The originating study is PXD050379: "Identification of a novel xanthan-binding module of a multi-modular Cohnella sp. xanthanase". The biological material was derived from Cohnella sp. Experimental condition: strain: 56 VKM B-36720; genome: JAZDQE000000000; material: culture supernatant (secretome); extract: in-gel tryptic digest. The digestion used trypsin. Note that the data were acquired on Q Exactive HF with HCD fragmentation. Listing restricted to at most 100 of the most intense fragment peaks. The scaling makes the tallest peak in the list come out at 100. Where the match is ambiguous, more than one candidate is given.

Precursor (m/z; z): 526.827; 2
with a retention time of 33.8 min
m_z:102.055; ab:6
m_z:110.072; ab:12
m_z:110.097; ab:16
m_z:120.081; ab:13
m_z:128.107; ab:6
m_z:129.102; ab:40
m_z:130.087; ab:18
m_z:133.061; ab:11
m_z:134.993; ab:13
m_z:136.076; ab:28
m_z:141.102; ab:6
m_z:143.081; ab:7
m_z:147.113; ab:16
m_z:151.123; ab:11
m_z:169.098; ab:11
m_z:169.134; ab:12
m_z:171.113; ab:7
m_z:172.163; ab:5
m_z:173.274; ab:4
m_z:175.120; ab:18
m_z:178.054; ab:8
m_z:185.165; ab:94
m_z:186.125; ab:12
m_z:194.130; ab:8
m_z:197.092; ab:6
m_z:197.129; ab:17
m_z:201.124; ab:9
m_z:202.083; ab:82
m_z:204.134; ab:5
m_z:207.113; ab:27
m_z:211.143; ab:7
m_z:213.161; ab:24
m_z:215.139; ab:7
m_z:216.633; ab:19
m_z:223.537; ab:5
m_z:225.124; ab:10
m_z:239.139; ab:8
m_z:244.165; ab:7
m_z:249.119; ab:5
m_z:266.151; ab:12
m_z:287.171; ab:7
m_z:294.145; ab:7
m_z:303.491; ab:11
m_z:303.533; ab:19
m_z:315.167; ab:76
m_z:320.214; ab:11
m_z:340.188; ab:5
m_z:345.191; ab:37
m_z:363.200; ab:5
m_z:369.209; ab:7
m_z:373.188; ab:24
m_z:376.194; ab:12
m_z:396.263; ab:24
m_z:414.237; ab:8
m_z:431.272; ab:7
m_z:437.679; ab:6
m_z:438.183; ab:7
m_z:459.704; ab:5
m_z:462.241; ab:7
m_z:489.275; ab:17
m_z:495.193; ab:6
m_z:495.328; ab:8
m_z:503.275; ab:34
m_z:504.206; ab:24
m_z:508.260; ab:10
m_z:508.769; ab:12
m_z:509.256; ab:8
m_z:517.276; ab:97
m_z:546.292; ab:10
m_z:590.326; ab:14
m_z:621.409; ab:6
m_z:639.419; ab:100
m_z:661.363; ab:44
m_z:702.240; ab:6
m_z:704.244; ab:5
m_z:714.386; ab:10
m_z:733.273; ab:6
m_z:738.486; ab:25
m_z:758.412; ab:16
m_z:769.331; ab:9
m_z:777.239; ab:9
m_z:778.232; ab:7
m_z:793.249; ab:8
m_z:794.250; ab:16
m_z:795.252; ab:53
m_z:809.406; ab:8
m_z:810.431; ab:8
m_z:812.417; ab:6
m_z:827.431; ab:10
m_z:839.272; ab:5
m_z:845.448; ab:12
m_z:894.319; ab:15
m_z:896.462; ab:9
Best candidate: SNIVPIGKPK
Confidence: 0.95
Mods: none
Molecular formula: C48H85N13O13
Protein match: Stage 0 sporulation protein A homolog (spo0A, A0ABT6TEV6)
Protein positions: 149-158
What each peak is: 129.102 y1-H2O, 130.087 y1-NH3, 147.113 y1, 202.083 b2, 244.165 y2, 287.171 a3, 315.167 b3, 320.214 y6++, 396.263 internal-PIGK, 414.237 b4, 639.419 y6, 738.486 y7